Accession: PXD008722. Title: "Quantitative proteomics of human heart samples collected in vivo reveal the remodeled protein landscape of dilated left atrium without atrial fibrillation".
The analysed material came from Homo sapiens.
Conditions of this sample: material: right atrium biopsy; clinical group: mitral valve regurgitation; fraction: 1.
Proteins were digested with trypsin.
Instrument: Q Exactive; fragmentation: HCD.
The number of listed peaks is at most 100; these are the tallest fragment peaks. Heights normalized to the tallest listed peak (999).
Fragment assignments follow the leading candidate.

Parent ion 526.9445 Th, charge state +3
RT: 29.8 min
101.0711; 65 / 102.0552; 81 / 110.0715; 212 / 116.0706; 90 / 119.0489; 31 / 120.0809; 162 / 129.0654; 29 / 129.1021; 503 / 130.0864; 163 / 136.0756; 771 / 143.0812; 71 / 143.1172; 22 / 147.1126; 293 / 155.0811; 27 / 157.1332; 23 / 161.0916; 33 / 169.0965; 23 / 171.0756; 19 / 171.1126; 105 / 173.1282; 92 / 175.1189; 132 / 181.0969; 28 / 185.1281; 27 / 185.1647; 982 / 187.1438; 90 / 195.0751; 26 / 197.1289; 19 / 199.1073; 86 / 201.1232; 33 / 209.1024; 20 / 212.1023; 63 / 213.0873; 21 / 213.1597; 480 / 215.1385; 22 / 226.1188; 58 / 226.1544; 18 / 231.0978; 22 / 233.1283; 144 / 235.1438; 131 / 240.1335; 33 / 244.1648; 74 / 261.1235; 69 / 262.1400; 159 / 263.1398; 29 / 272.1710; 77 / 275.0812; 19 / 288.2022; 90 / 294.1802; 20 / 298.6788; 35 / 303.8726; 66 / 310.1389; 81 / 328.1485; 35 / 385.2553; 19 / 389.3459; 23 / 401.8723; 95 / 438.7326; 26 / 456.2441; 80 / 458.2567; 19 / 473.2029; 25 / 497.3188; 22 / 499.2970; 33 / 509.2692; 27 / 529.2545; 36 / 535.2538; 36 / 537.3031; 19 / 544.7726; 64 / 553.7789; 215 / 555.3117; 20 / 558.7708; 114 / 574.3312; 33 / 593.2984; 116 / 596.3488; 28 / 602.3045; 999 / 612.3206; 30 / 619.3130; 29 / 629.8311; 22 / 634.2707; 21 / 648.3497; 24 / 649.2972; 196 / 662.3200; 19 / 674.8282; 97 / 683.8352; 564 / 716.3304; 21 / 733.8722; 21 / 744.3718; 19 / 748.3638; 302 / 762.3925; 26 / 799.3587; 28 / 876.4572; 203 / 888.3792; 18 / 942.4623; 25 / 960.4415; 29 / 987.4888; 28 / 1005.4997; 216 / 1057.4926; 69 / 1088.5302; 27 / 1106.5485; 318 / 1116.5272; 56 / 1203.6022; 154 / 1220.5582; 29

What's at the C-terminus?
K (lysine).

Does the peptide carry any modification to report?
Yes, the peptide bears carbamidomethylation on C10.

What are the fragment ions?
y1 147.11
y2 262.14
y4 535.25
y5 649.30
y6 748.36
y7 876.46
y7^2+ 438.73
y8 1005.50
y9 1106.55
y9^2+ 553.78
y10 1203.60
y10^2+ 602.30
y10^3+ 401.87
y11^2+ 683.84
b2 213.16
y1-H2O 129.10
y1-NH3 130.09
y8-H2O 987.49
y9-H2O 1088.53
y9-H2O^2+ 544.77
y10-H2O^2+ 593.30
y11-H2O^2+ 674.83
a2 185.16
int. PT-CO 171.11
int. PT-H2O 181.10
int. PT 199.11
int. TE-H2O 213.09
int. TE 231.10
int. YP-CO 233.13
int. VY-CO 235.14
int. YP 261.12
int. VY 263.14
int. NC[Carbamidomethyl] 275.08
int. PTE-H2O 310.14
int. PTE 328.15
int. PTEK 456.24
int. TEKV 458.26
int. PTEKV 555.31
imm E 102.06
imm Y 136.08

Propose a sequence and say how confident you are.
{"IVYPTEKVNC[Carbamidomethyl]LDK": "very high"}